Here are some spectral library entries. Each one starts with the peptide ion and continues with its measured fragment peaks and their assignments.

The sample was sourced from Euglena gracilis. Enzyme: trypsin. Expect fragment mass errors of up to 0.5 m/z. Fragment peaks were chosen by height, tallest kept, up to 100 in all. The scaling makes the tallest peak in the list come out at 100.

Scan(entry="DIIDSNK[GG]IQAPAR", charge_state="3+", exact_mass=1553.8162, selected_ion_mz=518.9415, msms=[(215.1, 12), (230.1, 11), (277.1, 12), (282.1, 13), (283.1, 10), (283.1, 12), (311.1, 12), (315.1, 25), (343.2, 21, "y3"), (357.7, 14), (362.2, 10), (372.2, 13), (380.2, 10), (397.2, 12, "y4-NH3"), (409.2, 12), (409.6, 14), (414.1, 15), (414.2, 34, "y4"), (421.6, 11), (427.2, 11), (431.2, 19), (444.3, 12), (451.7, 12), (457.2, 13, "b4"), (470.1, 10), (470.8, 11), (483.2, 11), (487.5, 17), (488.7, 14), (489.2, 15), (489.6, 19), (492.8, 12), (494.2, 13), (496.7, 11), (502.2, 11), (505.4, 22), (505.8, 13), (506.3, 12), (506.8, 16), (507.3, 13, "b8 2+"), (514.7, 11), (522.2, 11), (523.7, 19), (524.2, 11), (527.2, 11), (530.4, 13), (532.3, 11), (533.3, 11), (542.3, 96, "y5"), (542.3, 13), (549.8, 34, "y9 2+"), (550.2, 12), (552.2, 11), (553.3, 14), (556.3, 12), (559.2, 25), (559.3, 18), (570.3, 11), (578.2, 14), (582.3, 20), (587.3, 13), (591.1, 13), (595.8, 19), (597.8, 16), (598.8, 16), (607.3, 13, "y10 2+ or b10 2+"), (607.3, 11), (607.8, 13), (611.3, 10), (615.0, 15), (620.1, 16), (621.8, 13), (627.3, 12), (636.3, 11), (640.3, 12), (645.3, 11), (649.3, 14), (655.4, 100, "y6 or b11 2+"), (656.4, 12), (664.8, 23), (665.8, 12), (671.3, 12), (672.3, 28), (672.3, 18), (684.3, 10), (685.3, 11), (687.3, 12), (731.8, 12), (757.4, 12), (792.4, 12), (802.4, 12), (870.4, 11), (892.5, 12), (895.0, 14), (897.5, 11, "y7"), (899.5, 13), (913.5, 11), (984.5, 10), (1037.2, 11), (1128.1, 12)])
Certainty: 99%

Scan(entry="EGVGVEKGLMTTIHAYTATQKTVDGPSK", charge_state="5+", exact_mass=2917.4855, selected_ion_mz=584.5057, msms=[(195.1, 23), (246.1, 23), (323.1, 26), (325.1, 29, "b4-H2O"), (326.1, 34), (333.2, 23), (370.2, 34), (388.2, 77, "y4"), (388.2, 23), (396.2, 36), (424.2, 24, "b5-H2O"), (439.0, 24), (444.2, 26), (459.9, 23), (471.2, 27), (472.7, 23), (503.2, 34, "y5"), (528.3, 24), (529.6, 27), (530.1, 29), (537.9, 32), (538.6, 30), (540.2, 31), (545.8, 23), (550.1, 28), (550.7, 32), (556.7, 37), (560.3, 26), (560.6, 29), (561.3, 31), (565.8, 25), (571.3, 25, "b6"), (572.5, 30), (572.9, 28), (573.1, 24), (590.6, 24), (591.3, 26), (592.3, 27), (602.3, 83, "y6"), (604.3, 28), (605.3, 33), (606.6, 27), (607.0, 28), (607.6, 25), (609.2, 26), (619.8, 29), (626.8, 31), (633.0, 25), (634.3, 61), (635.3, 51), (638.6, 23), (642.3, 26), (645.1, 31), (648.3, 25), (652.2, 26), (659.1, 100), (659.3, 39), (659.6, 44), (665.3, 28), (670.7, 28), (671.9, 24), (672.1, 31), (672.8, 24), (678.0, 29), (678.3, 23), (679.8, 26), (681.3, 30), (684.0, 24), (686.3, 34), (687.8, 27), (698.4, 36, "y13 2+"), (700.8, 24), (703.3, 98, "y7"), (704.3, 31, "y7 iso1"), (709.4, 31), (713.9, 27), (719.9, 23), (722.0, 29), (722.3, 26), (722.4, 27), (728.4, 26, "a8"), (734.4, 33, "y14 2+"), (738.4, 56, "b8-H2O"), (749.0, 24), (751.9, 26), (754.4, 29), (787.4, 23), (802.9, 28), (807.7, 23), (831.4, 32, "y8"), (838.1, 25), (852.5, 29, "b9-NH3"), (856.0, 25), (884.5, 37), (905.0, 25), (907.4, 27), (909.4, 30), (910.0, 43, "y17 2+"), (911.8, 24), (971.5, 29)])
Certainty: 99%

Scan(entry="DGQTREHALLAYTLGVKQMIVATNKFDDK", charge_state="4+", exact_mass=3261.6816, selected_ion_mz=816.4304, msms=[(272.1, 17), (412.7, 11), (420.2, 9), (448.2, 49, "b8 2+"), (448.7, 20), (491.2, 11), (504.7, 36), (505.2, 54, "b9 2+"), (532.2, 9), (561.3, 95, "b10 2+"), (561.8, 39), (562.3, 14), (562.3, 11), (587.3, 14), (596.8, 100, "b11 2+"), (597.3, 17), (597.3, 34), (597.8, 9), (599.3, 10), (602.3, 9), (615.2, 9), (636.7, 19), (661.7, 13), (671.3, 9), (678.3, 15), (705.4, 12), (709.3, 11), (719.8, 8), (720.3, 20), (720.8, 11), (721.4, 16), (728.8, 18), (729.3, 25), (739.4, 14), (750.9, 13), (769.4, 11), (774.1, 10), (785.4, 12, "b14 2+"), (785.9, 10), (793.4, 10), (802.2, 8), (811.9, 10), (811.9, 9), (812.4, 24), (812.6, 13), (813.2, 15), (813.9, 13), (837.4, 9), (840.4, 9), (847.4, 24, "y15 2+"), (847.9, 19), (848.4, 11), (863.9, 8), (867.4, 24, "y7"), (867.4, 9), (897.4, 9), (904.0, 16, "y16 2+"), (905.0, 20), (938.4, 31, "y8"), (947.0, 11), (947.3, 10), (947.5, 9), (954.5, 13), (954.5, 18, "y17 2+ or y25 3+"), (955.0, 18), (955.5, 14), (956.0, 11), (962.8, 10), (963.2, 10), (982.5, 9), (994.3, 8), (1001.2, 10), (1001.2, 15), (1001.5, 18), (1001.5, 10), (1001.8, 22), (1001.9, 16), (1002.2, 13), (1002.5, 17), (1002.8, 13), (1036.0, 23, "y18 2+"), (1037.0, 15), (1037.5, 47, "y9"), (1038.0, 9), (1038.5, 9), (1039.5, 8), (1039.8, 11), (1057.0, 16, "b19 2+"), (1057.5, 20), (1071.6, 31, "y19 2+"), (1072.1, 25), (1072.1, 9), (1072.1, 9), (1072.6, 20), (1073.1, 11), (1114.1, 10), (1128.1, 11, "y20 2+"), (1128.6, 15), (1128.6, 13), (1185.6, 10)])
Certainty: 99%

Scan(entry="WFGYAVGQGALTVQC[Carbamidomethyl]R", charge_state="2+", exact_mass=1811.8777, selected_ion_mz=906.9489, msms=[(285.1, 29), (335.1, 17, "y2"), (341.1, 20), (375.2, 18), (414.2, 17), (439.2, 21), (463.2, 57, "y3"), (496.2, 18), (526.2, 61, "a4"), (538.2, 32), (539.2, 23), (541.7, 18), (553.2, 18), (555.2, 43), (562.2, 36, "y4"), (577.3, 24), (597.2, 21, "a5"), (620.3, 19), (620.8, 20), (625.2, 19, "b5"), (626.3, 34), (646.2, 27), (649.8, 17), (663.3, 40, "y5"), (663.3, 29), (677.3, 19), (684.3, 17), (696.3, 43, "a6"), (696.8, 18), (714.8, 20), (724.3, 66, "b6"), (725.3, 18, "b6 iso1"), (735.3, 24), (736.7, 17), (740.0, 17), (740.3, 89, "y14 2+"), (740.8, 19), (751.4, 19), (769.6, 19), (785.8, 19), (795.3, 20), (797.1, 19), (798.4, 23), (801.9, 23), (808.9, 22), (809.9, 18), (825.4, 17), (828.7, 18), (836.5, 26), (848.4, 20), (850.6, 21), (859.4, 26), (862.3, 20), (863.4, 17), (870.6, 20), (871.8, 24), (886.3, 19), (891.2, 22), (893.9, 18), (894.9, 21), (898.4, 35), (898.5, 26), (898.6, 26), (898.9, 23), (898.9, 27), (899.9, 27), (904.5, 23, "y8"), (909.0, 18), (909.0, 27), (909.2, 18), (909.2, 19), (909.4, 27, "b8"), (909.4, 23), (909.5, 20), (909.7, 18), (909.9, 17), (929.9, 19), (934.0, 20), (966.7, 17), (967.4, 19), (972.9, 25), (980.5, 20), (992.4, 19), (999.0, 20), (1004.5, 19), (1017.5, 25), (1022.3, 19), (1032.5, 21, "y9"), (1037.5, 18, "b10"), (1059.8, 26), (1072.5, 20, "y10-NH3"), (1089.5, 100, "y10"), (1090.5, 39, "y10 iso1"), (1095.5, 18), (1098.9, 17), (1105.4, 26), (1119.9, 24), (1188.6, 32, "y11"), (1256.1, 20), (1259.7, 23, "y12")])
Certainty: 99%

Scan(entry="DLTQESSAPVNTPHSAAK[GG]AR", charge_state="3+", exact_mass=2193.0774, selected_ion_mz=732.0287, msms=[(311.4, 7), (312.1, 14, "b3-H2O"), (315.1, 7), (330.1, 6, "b3"), (359.1, 8), (414.2, 7), (440.2, 13, "b4-H2O"), (458.2, 6, "b4"), (474.1, 11), (476.7, 8), (509.4, 7), (527.3, 7), (543.2, 9), (557.5, 7), (559.2, 12, "y4 or a5"), (567.5, 6), (570.2, 6, "b5-NH3"), (571.2, 7), (571.2, 9), (587.2, 43, "b5"), (588.2, 9, "b5 iso1"), (599.9, 7), (610.6, 7), (611.3, 7), (616.3, 6), (617.0, 9), (622.3, 22, "b12 2+ or y17 3+"), (622.6, 13), (623.0, 7), (623.3, 7), (644.3, 10), (645.3, 6), (650.3, 7), (650.3, 12), (650.3, 7), (650.6, 7), (651.0, 15), (656.0, 47, "y18 3+"), (656.3, 14), (656.3, 39), (656.6, 23), (656.6, 6), (672.9, 7), (674.3, 18, "b6"), (674.3, 9), (674.3, 8), (675.1, 10), (675.3, 9), (681.8, 61, "y12 2+"), (682.3, 53), (683.3, 6), (684.0, 8), (694.0, 9), (714.2, 6), (717.4, 41, "y6"), (717.9, 39, "y13 2+"), (718.0, 7), (719.7, 7), (720.0, 8), (720.3, 8), (721.1, 11), (726.0, 23), (726.0, 6), (726.3, 16, "prec-H2O 3+"), (726.3, 9), (726.7, 9), (726.7, 15), (726.7, 6), (726.7, 7), (726.7, 10), (727.3, 9), (734.3, 8), (734.3, 14), (734.8, 9), (743.3, 14, "b7-H2O"), (760.9, 36, "y14 2+"), (761.4, 11), (761.4, 15), (804.4, 76), (804.4, 7), (804.9, 100, "y15 2+"), (805.4, 12), (805.4, 12), (805.4, 8), (805.9, 6), (806.4, 7), (814.3, 9, "b8-H2O"), (832.3, 15, "b8"), (858.8, 6), (859.9, 9), (860.4, 6), (868.9, 46, "y16 2+"), (869.4, 43), (869.4, 9), (869.9, 27), (870.4, 6), (933.0, 31, "y17 2+"), (933.5, 11), (934.0, 7), (952.5, 6)])
Certainty: 99%